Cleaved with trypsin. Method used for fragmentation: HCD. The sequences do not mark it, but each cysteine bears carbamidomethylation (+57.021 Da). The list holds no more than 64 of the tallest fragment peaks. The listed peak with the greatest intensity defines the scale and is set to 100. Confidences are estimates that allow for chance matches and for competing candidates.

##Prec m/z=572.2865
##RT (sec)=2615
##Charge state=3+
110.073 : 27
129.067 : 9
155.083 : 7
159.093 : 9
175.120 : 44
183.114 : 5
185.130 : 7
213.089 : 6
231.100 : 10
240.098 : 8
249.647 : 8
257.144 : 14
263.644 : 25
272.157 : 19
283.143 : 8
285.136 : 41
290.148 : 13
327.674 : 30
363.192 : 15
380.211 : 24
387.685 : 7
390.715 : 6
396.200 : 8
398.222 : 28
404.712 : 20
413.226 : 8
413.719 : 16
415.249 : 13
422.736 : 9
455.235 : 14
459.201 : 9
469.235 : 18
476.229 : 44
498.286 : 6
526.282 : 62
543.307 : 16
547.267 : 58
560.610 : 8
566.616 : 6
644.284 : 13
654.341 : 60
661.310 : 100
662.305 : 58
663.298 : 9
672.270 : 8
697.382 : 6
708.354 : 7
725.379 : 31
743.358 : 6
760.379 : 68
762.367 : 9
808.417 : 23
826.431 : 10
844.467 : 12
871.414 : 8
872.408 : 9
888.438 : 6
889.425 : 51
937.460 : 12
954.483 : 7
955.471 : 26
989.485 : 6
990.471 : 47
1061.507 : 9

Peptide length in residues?
It contains 14 residues.

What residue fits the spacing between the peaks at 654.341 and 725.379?
Observed 71.038, residue mass 71.037, matched to alanine (A).

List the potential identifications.
* HFLQQATQ(deam)VNAWDR [0.99]

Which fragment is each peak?
110.07 is Imm-H, 159.09 is Imm-W, 175.12 is y(1), 213.09 is int. TQ(deam)-H2O, 231.10 is int. TQ(deam), 257.14 is a(2), 263.64 is b(4)^2+, 285.14 is b(2), 290.15 is y(2), 327.67 is b(5)^2+, 363.19 is b(6)^2+, 380.21 is b(3)-H2O, 398.22 is b(3), 404.71 is b(7)-H2O^2+, 413.72 is b(7)^2+, 459.20 is y(3)-NH3, 469.24 is b(8)-H2O^2+, 476.23 is y(3), 498.29 is a(4), 526.28 is b(4), 547.27 is y(4), 566.62 is p-NH3^3+, 644.28 is y(5)-NH3, 654.34 is b(5), 661.31 is y(5), 697.38 is a(6), 708.35 is b(6)-NH3, 725.38 is b(6), 743.36 is y(6)-NH3, 760.38 is y(6), 808.42 is b(7)-H2O, 826.43 is b(7), 871.41 is y(7)-H2O, 889.43 is y(7), 937.46 is b(8)-H2O, 955.47 is b(8), 990.47 is y(8), 1061.51 is y(9)

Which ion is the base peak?
The identity of the m/z 661.310 peak is y(5): the last 5 residues (NAWDR), charge 1+.

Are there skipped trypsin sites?
The peptide contains none.

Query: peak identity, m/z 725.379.
m/z 725.379 is identified as b(6), representing the first 6 residues (HFLQQA), charge 1+.

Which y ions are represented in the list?
y1, y2, y3, y4, y5, y6, y7, y8 and y9.